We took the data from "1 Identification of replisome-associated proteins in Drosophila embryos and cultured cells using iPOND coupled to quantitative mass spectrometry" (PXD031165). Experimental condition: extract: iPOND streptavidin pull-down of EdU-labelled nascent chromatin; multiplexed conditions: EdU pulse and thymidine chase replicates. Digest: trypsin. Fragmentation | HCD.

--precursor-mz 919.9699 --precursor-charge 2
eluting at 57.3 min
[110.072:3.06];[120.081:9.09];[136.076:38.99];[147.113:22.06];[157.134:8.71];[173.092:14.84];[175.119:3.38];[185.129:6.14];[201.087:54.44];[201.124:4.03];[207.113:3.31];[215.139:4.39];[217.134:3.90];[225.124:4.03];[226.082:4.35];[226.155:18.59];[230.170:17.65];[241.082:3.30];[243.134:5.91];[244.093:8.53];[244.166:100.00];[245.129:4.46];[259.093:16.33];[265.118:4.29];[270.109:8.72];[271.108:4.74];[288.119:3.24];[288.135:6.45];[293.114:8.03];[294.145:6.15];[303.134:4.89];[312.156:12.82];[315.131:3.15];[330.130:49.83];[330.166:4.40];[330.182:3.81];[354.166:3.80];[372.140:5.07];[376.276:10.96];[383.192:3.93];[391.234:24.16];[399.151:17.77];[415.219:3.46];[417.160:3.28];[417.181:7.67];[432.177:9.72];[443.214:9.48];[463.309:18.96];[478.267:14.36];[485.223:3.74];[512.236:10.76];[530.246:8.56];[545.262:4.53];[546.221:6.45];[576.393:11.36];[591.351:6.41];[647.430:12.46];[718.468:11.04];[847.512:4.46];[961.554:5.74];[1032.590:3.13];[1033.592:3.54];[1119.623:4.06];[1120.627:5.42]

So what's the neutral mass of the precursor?
A neutral mass of 1837.925 Da follows from (m/z − 1.00728) × 2.

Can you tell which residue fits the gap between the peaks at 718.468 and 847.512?
Gap: 129.044 | Match: glutamate (E) | Residue mass: 129.043

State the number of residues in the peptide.
Its length is 15 residues.

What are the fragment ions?
136.08 [immonium Y], 157.13 [a2], 185.13 [b2], 230.17 [cleaved tag], 330.18 [b3-H2O], 376.28 [y1], 463.31 [y2], 576.39 [y3], 647.43 [y4], 718.47 [y5], 847.51 [y6], 961.55 [y7], 1032.59 [y8], 1033.59 [y8 13C], 1119.62 [y9], 1120.63 [y9 13C]

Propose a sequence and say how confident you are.
ALYENESANEAALSK(tmt)
Chance of being right: 99%
Also possible: nothing close

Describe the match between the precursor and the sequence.
The error is -0.4 ppm relative to the theoretical m/z of 919.9703.

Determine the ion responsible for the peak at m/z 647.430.
Ion y4 is the peak at m/z 647.430: the last 4 residues (ALSK), charge 1+.

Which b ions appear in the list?
b2.